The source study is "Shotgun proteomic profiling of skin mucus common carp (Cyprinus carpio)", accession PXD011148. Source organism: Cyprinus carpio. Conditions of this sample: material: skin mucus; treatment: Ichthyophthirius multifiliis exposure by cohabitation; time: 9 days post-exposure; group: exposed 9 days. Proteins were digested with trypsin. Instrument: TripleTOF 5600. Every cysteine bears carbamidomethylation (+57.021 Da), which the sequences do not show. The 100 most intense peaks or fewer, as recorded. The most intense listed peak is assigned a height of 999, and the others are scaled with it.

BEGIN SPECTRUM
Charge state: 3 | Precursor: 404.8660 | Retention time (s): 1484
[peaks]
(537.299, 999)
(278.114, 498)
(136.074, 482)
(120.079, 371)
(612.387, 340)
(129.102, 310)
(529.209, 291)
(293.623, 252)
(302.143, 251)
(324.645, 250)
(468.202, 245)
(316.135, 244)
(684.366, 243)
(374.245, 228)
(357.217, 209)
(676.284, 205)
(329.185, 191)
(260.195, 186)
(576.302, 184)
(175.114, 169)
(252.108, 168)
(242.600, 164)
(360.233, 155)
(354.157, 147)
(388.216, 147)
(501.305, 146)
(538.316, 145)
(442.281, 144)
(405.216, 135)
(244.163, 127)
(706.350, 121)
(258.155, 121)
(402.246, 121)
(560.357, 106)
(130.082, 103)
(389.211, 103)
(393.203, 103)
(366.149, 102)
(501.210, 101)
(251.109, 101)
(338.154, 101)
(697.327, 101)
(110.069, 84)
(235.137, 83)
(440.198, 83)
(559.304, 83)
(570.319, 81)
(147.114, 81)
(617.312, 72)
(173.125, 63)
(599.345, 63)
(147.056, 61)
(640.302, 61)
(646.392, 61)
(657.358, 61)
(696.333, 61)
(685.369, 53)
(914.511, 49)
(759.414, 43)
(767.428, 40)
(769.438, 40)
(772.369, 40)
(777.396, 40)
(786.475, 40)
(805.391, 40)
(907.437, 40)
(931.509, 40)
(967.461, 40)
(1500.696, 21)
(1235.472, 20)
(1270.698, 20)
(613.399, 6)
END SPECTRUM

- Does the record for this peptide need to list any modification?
  No, none.

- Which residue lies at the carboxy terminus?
  Lysine (K).

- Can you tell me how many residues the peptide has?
  Residues: 10.

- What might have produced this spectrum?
  GGHNYFYNLK [almost certain, 99%]

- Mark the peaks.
  537.299 → y4
136.074 → immonium Y
120.079 → immonium F
129.102 → y1-H2O
529.209 → b5
684.366 → y5
357.217 → y3-NH3
676.284 → b6
260.195 → y2
252.108 → b3
366.149 → b4
338.154 → a4
110.069 → immonium H
147.114 → y1
685.369 → y5 isotope

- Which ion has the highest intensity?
  The m/z 537.299 peak is y4, meaning the last 4 residues (YNLK), charge 1+.

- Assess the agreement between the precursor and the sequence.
  A theoretical m/z of 404.8647 puts the error at +3.1 ppm.